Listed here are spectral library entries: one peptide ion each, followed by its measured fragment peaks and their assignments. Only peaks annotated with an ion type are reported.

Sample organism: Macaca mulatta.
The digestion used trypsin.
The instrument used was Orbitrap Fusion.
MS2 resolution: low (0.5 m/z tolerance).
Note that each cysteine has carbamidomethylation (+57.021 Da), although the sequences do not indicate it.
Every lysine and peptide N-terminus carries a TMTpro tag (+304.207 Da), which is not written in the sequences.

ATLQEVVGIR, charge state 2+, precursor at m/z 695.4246
376.22/17 (b1)
477.22/26 (b2)
543.29/84 (y5)
544.26/16 (y5 M+1)
590.38/25 (b3)
672.36/13 (y6)
686.34/64 (precursor-18^2)
718.36/42 (b4)
800.44/35 (y7)
801.34/15 (y7 M+1)
847.46/100 (b5)
848.40/13 (b5 M+1)
913.51/30 (y8)
946.46/40 (b6)
1014.55/85 (y9)
1015.46/26 (y9 M+1)
1045.56/48 (b7)
1046.57/11 (b7 M+1)
1085.59/21 (b8-17)
1102.51/23 (b8)
1215.65/34 (b9)
How sure: 0.99

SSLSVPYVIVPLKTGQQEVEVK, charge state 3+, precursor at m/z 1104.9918
451.24/22 (y1 or a2)
679.41/44 (y3 or b4)
778.43/100 (y4 or b5)
877.79/18 (y10^2)
982.54/74 (y12^2)
1088.67/42 (y14^2)
1130.75/17 (b16-18^2)
1137.59/17 (b8)
1140.16/23 (b16^2)
1220.59/15 (y8)
1250.70/16 (b9)
1268.28/44 (y17^2 or b18^2)
1321.64/18 (y9)
1349.69/38 (b10)
1432.30/23 (b21^2)
1964.19/46 (y12)
1965.07/31 (y12 M+1)
How sure: 0.99

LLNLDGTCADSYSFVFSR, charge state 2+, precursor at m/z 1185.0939
418.31/12 (b1)
531.38/21 (b2)
645.39/13 (b3)
758.42/15 (b4)
873.53/99 (b5)
874.54/37 (b5 M+1)
992.45/75 (y8)
993.48/33 (y8 M+1)
1031.48/16 (b7)
1176.05/9 (precursor-18^2)
1338.49/13 (y11)
1339.51/11 (y11 M+1)
1377.62/40 (b10)
1378.62/28 (b10 M+1)
1439.59/11 (y12)
1496.61/100 (y13)
1497.59/88 (y13 M+1)
1611.64/18 (y14)
1612.60/18 (y14 M+1)
1724.80/8 (y15)
1725.78/9 (y15 M+1)
1838.77/17 (y16)
1951.95/23 (y17)
1952.93/28 (y17 M+1)
1961.05/10 (b15)
1962.01/10 (b15 M+1)
How sure: 0.99

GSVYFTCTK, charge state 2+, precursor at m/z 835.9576
449.25/29 (b2)
451.21/31 (y1)
548.29/60 (b3)
552.34/31 (y2)
711.36/91 (b4)
813.44/78 (y4)
826.94/45 (precursor-18^2)
858.35/62 (b5)
959.40/19 (b6)
960.48/100 (y5)
961.59/50 (y5 M+1)
1119.61/16 (b7)
1123.57/90 (y6)
1124.55/17 (y6 M+1)
1220.55/27 (b8)
1309.62/25 (y8)
How sure: 0.99

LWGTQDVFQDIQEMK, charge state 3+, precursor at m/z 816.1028
418.23/12 (b1)
451.34/75 (y1)
452.26/10 (y1 M+1)
552.75/15 (b7^2)
582.36/83 (y2)
598.28/5 (y7^2)
604.37/10 (b2)
605.28/5 (b2 M+1)
626.31/15 (b8^2)
671.84/10 (y8^2)
690.34/6 (b9^2)
693.41/6 (y3-18)
711.37/51 (y3)
712.38/17 (y3 M+1)
738.88/5 (b10-18^2)
747.84/35 (b10^2)
762.36/7 (b4)
804.41/18 (b11^2)
822.39/8 (y4-17)
839.47/47 (y4)
840.47/18 (y4 M+1)
868.47/8 (b12^2)
890.43/7 (b5)
924.46/10 (b13-18^2 or b13-17^2)
933.00/100 (b13^2)
952.50/6 (y5)
998.90/12 (b14^2)
1005.51/8 (b6)
1067.53/11 (y6)
1104.64/46 (b7)
1105.61/20 (b7 M+1)
1195.52/4 (y7)
1251.69/18 (b8)
1252.74/8 (b8 M+1)
1379.76/8 (b9)
1380.73/7 (b9 M+1)
1494.68/8 (b10)
1495.76/8 (b10 M+1)
1607.86/17 (b11)
1608.89/11 (b11 M+1)
How sure: 0.99

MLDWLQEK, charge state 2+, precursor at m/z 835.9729
436.23/18 (b1)
451.36/34 (y1)
549.30/14 (b2)
580.33/22 (y2)
664.37/100 (b3)
665.32/11 (b3 M+1)
691.38/8 (y3-17)
708.43/27 (y3)
821.43/19 (y4)
822.42/8 (y4 M+1)
826.97/12 (precursor-18^2)
850.41/19 (b4)
851.37/8 (b4 M+1)
963.46/31 (b5)
1007.55/75 (y5)
1008.53/24 (y5 M+1)
1091.52/26 (b6)
1122.58/24 (y6)
1220.61/25 (b7)
1221.61/8 (b7 M+1)
1235.61/21 (y7)
How sure: 0.99